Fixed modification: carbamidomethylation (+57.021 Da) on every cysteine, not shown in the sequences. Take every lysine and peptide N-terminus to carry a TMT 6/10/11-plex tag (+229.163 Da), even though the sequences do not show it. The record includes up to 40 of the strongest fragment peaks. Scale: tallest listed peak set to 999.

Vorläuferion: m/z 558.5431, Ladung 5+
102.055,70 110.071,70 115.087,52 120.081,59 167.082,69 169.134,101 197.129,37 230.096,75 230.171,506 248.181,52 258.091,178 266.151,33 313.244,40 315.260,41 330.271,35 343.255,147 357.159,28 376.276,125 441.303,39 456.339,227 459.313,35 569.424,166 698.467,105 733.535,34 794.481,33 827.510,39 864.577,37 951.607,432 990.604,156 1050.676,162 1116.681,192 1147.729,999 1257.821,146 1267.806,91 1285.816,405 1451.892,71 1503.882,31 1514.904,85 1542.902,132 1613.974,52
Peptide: LIIEETKPCVPVSMKK
Match confidence: very strong
Molecular formula: C115[13C]16H226N24[15N]4O32S2
Share of listed intensity explained: 83%
Cleavages seen: 13 of 15
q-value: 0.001
Protein: Ankyrin-3 (ANK3, Q12955)
Taxon: Homo sapiens
Order not fixed by the main ion series: T6-K7, P8-C9
Ions assigned:
y1: 376.28
y2: 733.54
y3: 864.58
y4: 951.61
y5: 1050.68
y6: 1147.73
y9: 1503.88
b1: 343.26
b2: 456.34
b3: 569.42
b4: 698.47
b5: 827.51
b7: 1285.82
b9: 1542.90
b7-H2O: 1267.81
a1: 315.26
a7: 1257.82
a9: 1514.90
int(VP-CO): 169.13
int(VP): 197.13
int(PC-CO): 230.10
int(PC): 258.09
int(PCV): 357.16
int(TK-H2O): 441.30
int(TK): 459.31
imm. E: 102.06
intact tag: 230.17

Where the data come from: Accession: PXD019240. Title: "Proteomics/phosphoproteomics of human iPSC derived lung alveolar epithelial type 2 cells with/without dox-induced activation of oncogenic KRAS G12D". The origin of the sample is Homo sapiens. Recorded for this sample: strain: iPSC line with NKX2-1 GFP and SFTPC tdTomato reporters; material: iPSC-derived alveolar epithelial type 2 cells; genotype: doxycycline-inducible KRAS G12D in AAVS1; extract: whole proteome; tmt mix: doxycycline vs vehicle. enzyme=trypsin. Acquisition instrument: Q Exactive HF-X. Where isotope peaks gave a fragment's charge, it was converted to its singly charged m/z.